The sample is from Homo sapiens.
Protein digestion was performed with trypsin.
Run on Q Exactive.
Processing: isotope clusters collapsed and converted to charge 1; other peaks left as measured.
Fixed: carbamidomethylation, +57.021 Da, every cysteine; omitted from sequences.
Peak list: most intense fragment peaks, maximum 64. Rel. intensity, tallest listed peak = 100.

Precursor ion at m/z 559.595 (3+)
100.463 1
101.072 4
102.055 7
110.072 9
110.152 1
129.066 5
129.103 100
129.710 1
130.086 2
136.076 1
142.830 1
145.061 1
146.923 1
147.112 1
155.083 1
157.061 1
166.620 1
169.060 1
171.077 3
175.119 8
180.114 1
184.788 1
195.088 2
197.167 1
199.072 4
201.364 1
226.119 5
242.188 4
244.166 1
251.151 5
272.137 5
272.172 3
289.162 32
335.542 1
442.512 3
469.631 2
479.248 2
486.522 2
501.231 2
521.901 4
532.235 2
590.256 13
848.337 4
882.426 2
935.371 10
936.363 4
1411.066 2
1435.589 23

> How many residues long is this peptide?
Its length is 15 residues.

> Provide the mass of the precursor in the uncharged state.
1675.763 Da = 3 × (m/z − 1.00728).

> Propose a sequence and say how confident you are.
LKGAEDKSEEGEDNR
Posterior probability: 0.99

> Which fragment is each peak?
mz,ion
175.119,y1
289.162,y2
590.256,y5
848.337,y7
935.371,y8
532.235,y9(2+)
1435.589,y13
521.901,y14(3+)
242.188,b2
272.137,y2-17
102.055,imm. E